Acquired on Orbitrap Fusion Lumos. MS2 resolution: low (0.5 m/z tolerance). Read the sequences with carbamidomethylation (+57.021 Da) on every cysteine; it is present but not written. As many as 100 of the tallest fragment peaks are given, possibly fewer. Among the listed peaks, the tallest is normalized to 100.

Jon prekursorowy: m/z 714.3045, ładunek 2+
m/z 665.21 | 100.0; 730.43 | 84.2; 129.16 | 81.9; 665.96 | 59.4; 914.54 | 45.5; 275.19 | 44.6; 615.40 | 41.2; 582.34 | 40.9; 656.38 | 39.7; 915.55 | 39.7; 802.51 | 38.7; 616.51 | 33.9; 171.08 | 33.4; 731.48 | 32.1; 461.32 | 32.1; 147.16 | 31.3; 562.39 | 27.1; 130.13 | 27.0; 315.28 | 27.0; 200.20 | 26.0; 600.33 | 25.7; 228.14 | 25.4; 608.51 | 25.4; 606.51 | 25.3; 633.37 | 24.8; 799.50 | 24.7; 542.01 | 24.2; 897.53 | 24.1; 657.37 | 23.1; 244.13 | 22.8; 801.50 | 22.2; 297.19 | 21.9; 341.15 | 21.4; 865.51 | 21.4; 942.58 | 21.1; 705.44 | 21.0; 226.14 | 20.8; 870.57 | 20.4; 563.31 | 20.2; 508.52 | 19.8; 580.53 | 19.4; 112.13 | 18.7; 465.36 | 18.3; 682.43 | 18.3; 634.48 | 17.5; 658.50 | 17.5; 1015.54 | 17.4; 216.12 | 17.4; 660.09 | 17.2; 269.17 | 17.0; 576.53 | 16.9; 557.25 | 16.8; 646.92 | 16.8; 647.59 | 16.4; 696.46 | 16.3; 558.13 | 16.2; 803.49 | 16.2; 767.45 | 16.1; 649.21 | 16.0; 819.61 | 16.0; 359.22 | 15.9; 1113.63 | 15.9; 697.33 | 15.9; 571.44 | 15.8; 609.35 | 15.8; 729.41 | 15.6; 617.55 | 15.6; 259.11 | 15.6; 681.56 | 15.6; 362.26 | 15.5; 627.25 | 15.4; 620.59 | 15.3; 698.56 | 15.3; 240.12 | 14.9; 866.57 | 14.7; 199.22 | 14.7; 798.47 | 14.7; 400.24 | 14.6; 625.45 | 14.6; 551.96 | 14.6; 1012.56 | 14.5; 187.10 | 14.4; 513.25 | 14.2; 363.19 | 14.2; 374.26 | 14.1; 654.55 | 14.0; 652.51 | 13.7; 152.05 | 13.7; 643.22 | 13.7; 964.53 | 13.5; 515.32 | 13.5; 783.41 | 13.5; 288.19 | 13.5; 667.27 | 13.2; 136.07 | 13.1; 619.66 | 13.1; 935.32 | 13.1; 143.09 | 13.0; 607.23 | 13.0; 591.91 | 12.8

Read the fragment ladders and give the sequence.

The precursor has m/z 714.3045 and charge 2+, which gives a neutral mass of 1426.594 Da.

y ions in order from the C-terminus, measured from water plus a proton (19.018):
y1 147.16: +128.14 = K/Q
y? 275.19: +128.03 = maybe K/Q, or A + G; order not shown
y? 374.26: +99.07 = V
y? 461.32: +87.06 = S
y? 633.37: +172.05 = maybe A + T, or D + G; order not shown
y? 730.43: +97.06 = P
y? 897.53: +167.10 = an unread stretch
y? 1012.56: +115.03 = D
y? 1113.63: +101.07 = T
Last y -> MH+ (whole peptide): 313.97 = maybe K/Q + W; order not shown

Reading the b ions from the N-terminus, with a proton (1.007) as the start:
b2 171.08: +170.07 = maybe A + V, or G + L/I; order not shown
b3 228.14: +57.06 = G
b4 315.28: +87.14 = S

Sequence with mass gaps: (170.07 Da)GSTD(167.10 Da)P(172.05 Da)SV(128.03 Da)(K/Q).

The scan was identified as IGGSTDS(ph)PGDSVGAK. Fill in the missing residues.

IG accounts for the 170.07 gap (calc. 170.106).
S(ph) accounts for the 167.10 gap (calc. 166.998).
GD accounts for the 172.05 gap (calc. 172.048).
GA accounts for the 128.03 gap (calc. 128.059).
Whole peptide: calculated 1426.598 Da, measured 1426.594.

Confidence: 99%
Identified fragments:
129.16: y1-18
143.09: a2
147.16: y1
171.08: b2
200.20: a3 or y2-18
228.14: b3
275.19: y3
297.19: b4-18
315.28: b4
374.26: y4
461.32: y5
513.25: b6-18
600.33: b7-98
633.37: y7
665.21: prec-98(2+)
705.44: prec-18(2+)
730.43: y8
731.48: y8 M+1
799.50: y9-98
897.53: y9
914.54: y10-98
1012.56: y10
1015.54: y11-98
1113.63: y11